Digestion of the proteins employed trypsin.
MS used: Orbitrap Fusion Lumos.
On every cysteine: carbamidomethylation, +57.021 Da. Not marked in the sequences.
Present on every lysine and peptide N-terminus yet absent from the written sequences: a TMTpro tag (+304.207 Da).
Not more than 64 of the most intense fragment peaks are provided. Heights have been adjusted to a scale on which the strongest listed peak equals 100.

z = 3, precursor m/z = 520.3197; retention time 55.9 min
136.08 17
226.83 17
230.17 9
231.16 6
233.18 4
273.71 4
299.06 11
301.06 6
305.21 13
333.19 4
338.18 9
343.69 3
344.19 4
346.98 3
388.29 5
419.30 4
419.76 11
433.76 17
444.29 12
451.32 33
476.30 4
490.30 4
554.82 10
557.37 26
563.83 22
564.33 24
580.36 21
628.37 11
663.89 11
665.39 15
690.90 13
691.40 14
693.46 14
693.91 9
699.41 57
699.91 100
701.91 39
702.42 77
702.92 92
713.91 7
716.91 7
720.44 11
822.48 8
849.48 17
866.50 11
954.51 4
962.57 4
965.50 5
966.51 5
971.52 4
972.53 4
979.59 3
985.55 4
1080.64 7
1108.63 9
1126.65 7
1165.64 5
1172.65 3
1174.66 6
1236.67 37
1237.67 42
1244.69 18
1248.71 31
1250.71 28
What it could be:
#1 RLYELEK (very high)
Modified residues: only the fixed ones
Error: -0.2 ppm
Matched intensity: 21%
Bond coverage: 6 of 6
Measured neutral mass: 1557.937 Da
Order not fixed by the main ion series: none
Assignments: immonium Y (136.08); b1++ (231.16); tag ion (305.21); b4++ (433.76); y1 (451.32); b5++ (490.30); b6++ (554.82); b2-NH3 (557.37); y2 (580.36); b3-NH3 (720.44); y4 (822.48); b4-NH3 (849.48); b4 (866.50); b5-NH3 (962.57); b5 (979.59); y5 (985.55); y6-H2O (1080.64); b6 (1108.63)